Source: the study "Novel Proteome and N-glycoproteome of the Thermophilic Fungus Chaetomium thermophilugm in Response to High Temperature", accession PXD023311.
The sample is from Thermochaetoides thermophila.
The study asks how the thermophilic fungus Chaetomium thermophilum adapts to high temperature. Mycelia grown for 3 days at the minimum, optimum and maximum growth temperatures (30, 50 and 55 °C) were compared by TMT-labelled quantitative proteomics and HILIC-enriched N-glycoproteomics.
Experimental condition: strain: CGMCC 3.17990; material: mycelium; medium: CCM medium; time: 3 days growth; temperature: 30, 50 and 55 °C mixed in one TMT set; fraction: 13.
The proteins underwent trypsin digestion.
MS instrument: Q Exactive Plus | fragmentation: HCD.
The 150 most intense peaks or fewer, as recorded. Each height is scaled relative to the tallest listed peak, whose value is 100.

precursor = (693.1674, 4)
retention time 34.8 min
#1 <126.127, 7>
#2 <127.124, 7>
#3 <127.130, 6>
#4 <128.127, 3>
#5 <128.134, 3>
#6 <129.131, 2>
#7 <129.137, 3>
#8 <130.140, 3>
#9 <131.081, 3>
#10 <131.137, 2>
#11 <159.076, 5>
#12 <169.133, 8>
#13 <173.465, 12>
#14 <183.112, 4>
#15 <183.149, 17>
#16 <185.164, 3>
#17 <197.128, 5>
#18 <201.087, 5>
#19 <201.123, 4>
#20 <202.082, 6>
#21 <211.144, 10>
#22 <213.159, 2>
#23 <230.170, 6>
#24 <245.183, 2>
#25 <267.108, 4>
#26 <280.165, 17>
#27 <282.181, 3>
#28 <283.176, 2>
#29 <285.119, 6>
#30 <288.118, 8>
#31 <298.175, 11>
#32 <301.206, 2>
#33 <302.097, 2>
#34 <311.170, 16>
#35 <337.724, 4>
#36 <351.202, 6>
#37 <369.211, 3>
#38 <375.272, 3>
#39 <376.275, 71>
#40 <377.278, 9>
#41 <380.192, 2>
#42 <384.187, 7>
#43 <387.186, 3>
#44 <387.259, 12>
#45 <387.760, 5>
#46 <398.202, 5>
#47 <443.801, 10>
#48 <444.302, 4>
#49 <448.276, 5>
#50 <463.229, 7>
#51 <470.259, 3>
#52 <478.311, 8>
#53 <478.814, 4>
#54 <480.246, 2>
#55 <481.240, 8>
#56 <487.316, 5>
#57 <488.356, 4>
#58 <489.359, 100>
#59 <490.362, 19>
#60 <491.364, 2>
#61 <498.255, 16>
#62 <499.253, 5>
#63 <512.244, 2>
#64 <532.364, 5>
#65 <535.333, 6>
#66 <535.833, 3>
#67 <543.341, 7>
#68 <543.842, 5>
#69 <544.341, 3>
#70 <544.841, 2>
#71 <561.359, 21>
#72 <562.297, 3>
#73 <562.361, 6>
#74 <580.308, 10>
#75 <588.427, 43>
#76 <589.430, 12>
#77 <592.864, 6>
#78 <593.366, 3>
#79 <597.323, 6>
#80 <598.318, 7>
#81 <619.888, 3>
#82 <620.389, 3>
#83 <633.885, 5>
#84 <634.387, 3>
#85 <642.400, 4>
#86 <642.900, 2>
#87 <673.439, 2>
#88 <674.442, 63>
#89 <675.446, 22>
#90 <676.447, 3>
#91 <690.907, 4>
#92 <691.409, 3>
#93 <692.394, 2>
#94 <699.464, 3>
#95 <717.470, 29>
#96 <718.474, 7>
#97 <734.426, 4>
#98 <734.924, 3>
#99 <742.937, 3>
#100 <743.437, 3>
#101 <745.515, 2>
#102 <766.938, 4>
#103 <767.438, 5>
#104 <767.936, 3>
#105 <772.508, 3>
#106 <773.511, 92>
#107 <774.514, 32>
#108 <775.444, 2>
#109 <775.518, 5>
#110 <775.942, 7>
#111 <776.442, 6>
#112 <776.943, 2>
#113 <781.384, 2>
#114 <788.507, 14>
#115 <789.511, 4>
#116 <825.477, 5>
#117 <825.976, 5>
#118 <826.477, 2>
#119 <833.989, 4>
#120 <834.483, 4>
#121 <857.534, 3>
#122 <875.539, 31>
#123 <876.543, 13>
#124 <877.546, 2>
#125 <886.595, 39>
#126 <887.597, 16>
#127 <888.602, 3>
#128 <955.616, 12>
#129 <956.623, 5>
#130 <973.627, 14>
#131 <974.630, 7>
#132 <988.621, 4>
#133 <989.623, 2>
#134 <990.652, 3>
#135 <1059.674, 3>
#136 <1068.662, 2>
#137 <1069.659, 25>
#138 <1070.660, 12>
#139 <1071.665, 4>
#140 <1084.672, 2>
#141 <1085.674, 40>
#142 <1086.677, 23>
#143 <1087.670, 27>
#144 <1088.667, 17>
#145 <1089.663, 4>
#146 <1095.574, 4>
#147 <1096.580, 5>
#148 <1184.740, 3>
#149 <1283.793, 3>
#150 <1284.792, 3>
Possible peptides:
1) [TMT6plex]-AFILVISNPVNSTVPISAEVLK[TMT6plex] 99%
Modifications: a TMT 6/10/11-plex tag on the N-terminus and a TMT 6/10/11-plex tag on K22 | Precursor error: -1.9 ppm | Intensity explained: 80% | Bond coverage: 17 of 21 | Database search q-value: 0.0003 | Taxon: Chaetomium thermophilum | Precursor neutral mass: 2768.640 Da | Residues whose order the peaks leave open: P9-V10, N11-V14
Peak labels: 489.359 [y2], 773.511 [b5], 376.275 [y1], 674.442 [b4], 588.427 [y3], 1085.674 [y8], 886.595 [b6], 774.514 [b5 iso1], 875.539 [y6], 717.470 [y4], 1087.670 [b8], 1069.659 [b8-H2O], 1086.677 [y8 iso1], 675.446 [b4 iso1], 561.359 [b3], 490.362 [y2 iso1], 183.149 [internal-PI-CO], 280.165 [internal-TVP-H2O], 1088.667 [b8 iso1], 311.170 [internal-NPV], 887.597 [b6 iso1], 498.255 [internal-PISAE], 973.627 [b7], 788.507 [y5], 876.543 [y6 iso1], 1070.660 [b8-H2O iso1], 589.430 [y3 iso1], 955.616 [b7-H2O], 298.175 [internal-TVP], 211.144 [internal-PI], 377.278 [y1 iso1], 169.133 [internal-PV-CO], 288.118 [internal-SAE], 718.474 [y4 iso1], 127.124 [reporter], 543.341 [y8^2], 974.630 [b7 iso1], 126.127 [reporter], 598.318 [internal-PVNSTV], 127.130 [reporter], 597.323 [internal-PISAEV], 202.082 [internal-SN], 230.170 [tag ion], 562.361 [b3 iso1], 956.623 [b7-H2O iso1], 775.518 [b5 iso2], 499.253 [internal-PVNST], 197.128 [internal-PV], 201.087 [internal-AE], 398.202 [internal-SNPV], 448.276 [b2], 159.076 [internal-SA], 543.842 [y8^2 iso1], 789.511 [y5 iso1], 988.621 [y7], 1089.663 [b8 iso2], 183.112 [internal-IS-H2O], 1071.665 [b8-H2O iso2], 201.123 [internal-IS], 857.534 [y6-H2O], 699.464 [y4-H2O], 1283.793 [b10], 129.137 [reporter], 369.211 [internal-PISA], 131.081 [internal-SA-CO], 1284.792 [b10 iso1], 128.134 [reporter], 128.127 [reporter], 185.164 [internal-LV-CO], 676.447 [b4 iso2], 1059.674 [a8], 387.186 [internal-SAEV], 130.140 [reporter], 544.341 [y8^2 iso2], 888.602 [b6 iso2], 745.515 [a5], 131.137 [reporter], 245.183 [y2^2], 301.206 [b1], 213.159 [internal-LV], 129.131 [reporter], 544.841 [y8^2 iso3], 491.364 [y2 iso2], 877.546 [y6 iso2], 989.623 [y7 iso1]